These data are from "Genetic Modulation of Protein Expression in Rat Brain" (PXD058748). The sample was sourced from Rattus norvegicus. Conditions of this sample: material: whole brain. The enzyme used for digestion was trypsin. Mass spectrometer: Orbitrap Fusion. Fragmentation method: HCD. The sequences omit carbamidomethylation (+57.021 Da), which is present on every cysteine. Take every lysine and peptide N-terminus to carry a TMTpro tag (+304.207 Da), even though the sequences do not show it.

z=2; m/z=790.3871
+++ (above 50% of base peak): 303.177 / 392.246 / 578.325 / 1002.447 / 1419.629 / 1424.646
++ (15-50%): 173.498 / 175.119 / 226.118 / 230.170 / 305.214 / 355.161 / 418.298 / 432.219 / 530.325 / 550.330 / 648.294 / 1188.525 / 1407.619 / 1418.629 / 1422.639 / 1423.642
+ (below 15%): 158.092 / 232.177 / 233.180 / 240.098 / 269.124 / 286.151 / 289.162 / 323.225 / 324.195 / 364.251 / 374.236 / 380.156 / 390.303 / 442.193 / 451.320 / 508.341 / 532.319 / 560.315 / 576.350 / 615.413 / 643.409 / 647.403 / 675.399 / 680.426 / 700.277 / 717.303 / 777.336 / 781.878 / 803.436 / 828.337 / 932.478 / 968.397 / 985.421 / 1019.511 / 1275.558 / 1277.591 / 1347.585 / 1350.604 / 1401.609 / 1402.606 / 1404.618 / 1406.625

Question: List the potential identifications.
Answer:
#1 SWPQESEEQR (99%)

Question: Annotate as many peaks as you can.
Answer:
| m/z | ion |
|---|---|
| 175.119 | y1 |
| 303.177 | y2 |
| 432.219 | y3 |
| 648.294 | y5 |
| 777.336 | y6 |
| 1002.447 | y8 |
| 1188.525 | y9 |
| 392.246 | b1 |
| 578.325 | b2 |
| 803.436 | b4 |
| 932.478 | b5 |
| 1019.511 | b6 |
| 1277.591 | b8 |
| 158.092 | y1-NH3 |
| 286.151 | y2-NH3 |
| 985.421 | y8-NH3 |
| 560.315 | b2-H2O |
| 364.251 | a1 |
| 550.330 | a2 |
| 781.878 | parent-NH3(2+) |
| 226.118 | PQ internal |
| 355.161 | PQE internal |
| 442.193 | PQES internal |
| 700.277 | PQESEE internal |
| 305.214 | tag ion |

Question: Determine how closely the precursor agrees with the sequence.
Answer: The theoretical m/z is 790.3872, which gives an error of -0.2 ppm.

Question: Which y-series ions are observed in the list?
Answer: y1, y2, y3, y5, y6, y8 and y9.

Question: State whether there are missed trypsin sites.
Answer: Zero missed sites.